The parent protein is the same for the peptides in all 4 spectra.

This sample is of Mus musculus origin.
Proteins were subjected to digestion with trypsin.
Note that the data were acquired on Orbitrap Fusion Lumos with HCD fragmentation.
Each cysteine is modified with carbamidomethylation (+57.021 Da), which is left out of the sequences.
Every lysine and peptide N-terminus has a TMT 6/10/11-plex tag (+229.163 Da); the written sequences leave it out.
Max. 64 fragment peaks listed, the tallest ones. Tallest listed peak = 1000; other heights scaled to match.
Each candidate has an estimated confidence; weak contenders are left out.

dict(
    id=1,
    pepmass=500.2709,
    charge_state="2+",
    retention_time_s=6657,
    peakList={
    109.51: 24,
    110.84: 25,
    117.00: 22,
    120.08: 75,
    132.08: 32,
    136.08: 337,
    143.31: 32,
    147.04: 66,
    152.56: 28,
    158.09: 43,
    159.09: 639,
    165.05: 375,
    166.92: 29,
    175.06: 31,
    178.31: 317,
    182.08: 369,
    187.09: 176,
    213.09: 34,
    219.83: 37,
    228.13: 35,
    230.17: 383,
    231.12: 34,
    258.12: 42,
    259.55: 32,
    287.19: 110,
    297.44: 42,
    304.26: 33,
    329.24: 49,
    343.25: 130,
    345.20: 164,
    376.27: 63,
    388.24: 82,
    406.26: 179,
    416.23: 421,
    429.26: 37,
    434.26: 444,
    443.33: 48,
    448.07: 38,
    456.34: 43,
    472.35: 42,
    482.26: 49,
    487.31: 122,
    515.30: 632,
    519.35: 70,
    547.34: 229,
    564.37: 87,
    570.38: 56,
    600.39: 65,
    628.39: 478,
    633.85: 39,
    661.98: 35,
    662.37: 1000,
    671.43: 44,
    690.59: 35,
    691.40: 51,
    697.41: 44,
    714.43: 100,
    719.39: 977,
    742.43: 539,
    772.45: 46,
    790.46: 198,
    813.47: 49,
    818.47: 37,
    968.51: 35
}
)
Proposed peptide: GFLDGVY
Estimated probability: 0.95
Assigned peaks: 182.08 -> y1 +Y, 287.19 -> b1 +G, 434.26 -> b2 +F, 547.34 -> b3 +L, 662.37 -> b4 +D, 719.39 -> b5 +G, 818.47 -> b6 +V, 406.26 -> a2, 519.35 -> a3, 691.40 -> a5, 790.46 -> a6, 120.08 -> imm(F), 136.08 -> imm(Y), 230.17 -> cleaved tag

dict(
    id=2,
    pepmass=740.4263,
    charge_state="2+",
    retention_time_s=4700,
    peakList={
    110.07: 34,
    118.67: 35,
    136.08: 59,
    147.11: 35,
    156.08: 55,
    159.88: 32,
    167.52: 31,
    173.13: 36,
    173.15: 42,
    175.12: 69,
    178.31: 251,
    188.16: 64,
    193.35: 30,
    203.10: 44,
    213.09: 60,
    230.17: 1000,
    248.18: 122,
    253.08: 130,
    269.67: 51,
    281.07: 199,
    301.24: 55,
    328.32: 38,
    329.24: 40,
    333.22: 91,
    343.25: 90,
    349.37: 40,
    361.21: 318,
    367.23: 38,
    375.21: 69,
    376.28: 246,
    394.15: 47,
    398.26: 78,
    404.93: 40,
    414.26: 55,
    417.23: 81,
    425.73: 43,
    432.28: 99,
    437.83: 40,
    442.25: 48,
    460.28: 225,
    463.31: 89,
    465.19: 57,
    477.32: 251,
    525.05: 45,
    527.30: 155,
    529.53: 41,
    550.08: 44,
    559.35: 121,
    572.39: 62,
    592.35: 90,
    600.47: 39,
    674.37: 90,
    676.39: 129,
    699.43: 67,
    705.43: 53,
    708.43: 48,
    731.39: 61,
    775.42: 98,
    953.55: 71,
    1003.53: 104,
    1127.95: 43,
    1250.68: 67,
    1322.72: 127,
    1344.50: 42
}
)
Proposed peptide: PAEFTIDTK
Estimated probability: 0.99
Assigned peaks: 376.28 -> y1 +K, 477.32 -> y2 +T, 592.35 -> y3 +D, 705.43 -> y4 +I, 953.55 -> y6 +FT, 398.26 -> b2 +PA, 527.30 -> b3 +E, 674.37 -> b4 +F, 775.42 -> b5 +T, 1003.53 -> b7 +ID, 230.17 -> cleaved tag

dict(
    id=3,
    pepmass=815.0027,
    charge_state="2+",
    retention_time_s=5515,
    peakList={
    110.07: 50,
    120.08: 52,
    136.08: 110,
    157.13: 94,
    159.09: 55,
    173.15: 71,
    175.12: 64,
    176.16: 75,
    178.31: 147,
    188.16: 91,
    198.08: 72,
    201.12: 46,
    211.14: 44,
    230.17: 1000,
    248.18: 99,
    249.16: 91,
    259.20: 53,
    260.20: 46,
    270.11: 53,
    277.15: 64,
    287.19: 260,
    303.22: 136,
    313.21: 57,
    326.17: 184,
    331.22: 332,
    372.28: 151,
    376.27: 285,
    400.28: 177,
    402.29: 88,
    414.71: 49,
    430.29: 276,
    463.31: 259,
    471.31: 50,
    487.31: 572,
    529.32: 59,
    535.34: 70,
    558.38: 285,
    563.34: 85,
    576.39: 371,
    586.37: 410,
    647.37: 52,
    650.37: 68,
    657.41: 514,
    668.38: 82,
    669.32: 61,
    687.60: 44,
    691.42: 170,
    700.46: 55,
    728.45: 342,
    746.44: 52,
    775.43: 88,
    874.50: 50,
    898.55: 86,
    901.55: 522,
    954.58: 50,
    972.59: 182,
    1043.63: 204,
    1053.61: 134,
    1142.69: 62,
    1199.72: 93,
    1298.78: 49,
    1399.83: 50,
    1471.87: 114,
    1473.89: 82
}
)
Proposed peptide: TVGVAAPLDLSK
Estimated probability: 0.99
Assigned peaks: 376.27 -> y1 +K, 463.31 -> y2 +S, 576.39 -> y3 +L, 691.42 -> y4 +D, 901.55 -> y6 +PL, 972.59 -> y7 +A, 1043.63 -> y8 +A, 1142.69 -> y9 +V, 1199.72 -> y10 +G, 1298.78 -> y11 +V, 331.22 -> b1 +T, 430.29 -> b2 +V, 487.31 -> b3 +G, 586.37 -> b4 +V, 657.41 -> b5 +A, 728.45 -> b6 +A, 1053.61 -> b9 +PLD, 558.38 -> y3-H2O, 954.58 -> y7-H2O, 563.34 -> y9-NH3^2, 303.22 -> a1, 402.29 -> a2, 700.46 -> a6, 201.12 -> internal LS, 211.14 -> internal PL, 326.17 -> internal PLD, 230.17 -> cleaved tag

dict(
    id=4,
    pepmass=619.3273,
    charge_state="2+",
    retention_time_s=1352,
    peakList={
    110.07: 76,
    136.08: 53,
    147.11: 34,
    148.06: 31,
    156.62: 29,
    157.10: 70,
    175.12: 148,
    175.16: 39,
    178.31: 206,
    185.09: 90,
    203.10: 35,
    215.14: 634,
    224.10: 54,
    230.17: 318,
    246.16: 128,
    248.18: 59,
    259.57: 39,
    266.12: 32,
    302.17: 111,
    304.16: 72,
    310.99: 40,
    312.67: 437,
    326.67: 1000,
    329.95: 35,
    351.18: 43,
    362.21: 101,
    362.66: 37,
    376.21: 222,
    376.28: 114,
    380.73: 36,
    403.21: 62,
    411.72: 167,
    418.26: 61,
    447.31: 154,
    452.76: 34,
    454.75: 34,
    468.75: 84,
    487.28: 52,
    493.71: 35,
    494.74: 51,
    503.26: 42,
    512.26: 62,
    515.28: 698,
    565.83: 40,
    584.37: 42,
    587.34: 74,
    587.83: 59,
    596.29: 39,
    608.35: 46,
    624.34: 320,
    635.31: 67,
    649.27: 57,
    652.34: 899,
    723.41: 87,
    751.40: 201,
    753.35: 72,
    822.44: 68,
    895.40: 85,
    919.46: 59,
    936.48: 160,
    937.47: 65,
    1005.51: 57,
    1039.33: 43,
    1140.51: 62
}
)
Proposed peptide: NGNHVANSPV
Estimated probability: 0.99
Assigned peaks: 215.14 -> y2 +PV, 302.17 -> y3 +S, 515.28 -> b3 +NGN, 652.34 -> b4 +H, 751.40 -> b5 +V, 376.21 -> b5^2, 822.44 -> b6 +A, 411.72 -> b6^2, 936.48 -> b7 +N, 468.75 -> b7^2, 512.26 -> b8^2 +S, 635.31 -> b4-NH3, 403.21 -> b6-NH3^2, 919.46 -> b7-NH3, 1005.51 -> b8-H2O, 503.26 -> b8-H2O^2, 487.28 -> a3, 624.34 -> a4, 723.41 -> a5, 157.10 -> internal SP-CO, 185.09 -> internal SP, 351.18 -> internal NHV, 110.07 -> imm(H), 230.17 -> cleaved tag

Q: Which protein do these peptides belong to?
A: Filamin-B (Flnb, Q80X90).